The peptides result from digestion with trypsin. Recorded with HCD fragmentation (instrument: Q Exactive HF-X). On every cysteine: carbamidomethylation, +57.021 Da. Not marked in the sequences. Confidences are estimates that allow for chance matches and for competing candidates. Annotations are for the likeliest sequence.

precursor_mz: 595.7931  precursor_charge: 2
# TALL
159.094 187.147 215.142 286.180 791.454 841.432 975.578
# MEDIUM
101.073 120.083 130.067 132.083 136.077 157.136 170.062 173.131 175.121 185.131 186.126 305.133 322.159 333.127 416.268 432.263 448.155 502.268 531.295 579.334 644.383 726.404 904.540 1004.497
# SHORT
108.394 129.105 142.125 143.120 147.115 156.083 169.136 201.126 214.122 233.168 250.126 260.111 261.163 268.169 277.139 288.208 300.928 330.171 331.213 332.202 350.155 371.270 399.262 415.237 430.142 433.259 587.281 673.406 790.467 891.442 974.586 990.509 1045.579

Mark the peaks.
175.121 (y1) | 331.213 (y3) | 432.263 (y4) | 579.334 (y5) | 726.404 (y6) | 841.432 (y7) | 1004.497 (y8) | 350.155 (b2) | 415.237 (y4-NH3) | 322.159 (a2) | 587.281 (precursor-NH3^2) | 120.083 (immonium F) | 136.077 (immonium Y) | 159.094 (immonium W)

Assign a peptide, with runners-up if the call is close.
WYDFFTGVR
Conf.: 99%
Apparently also in the isolation window: TIALFINQIR, 2+, precursor 594.87. Ions: 215.142 (b2) | 286.180 (b3) | 288.208 (y2) | 399.262 (b4) | 416.268 (y3) | 790.467 (y6) | 974.586 (y8)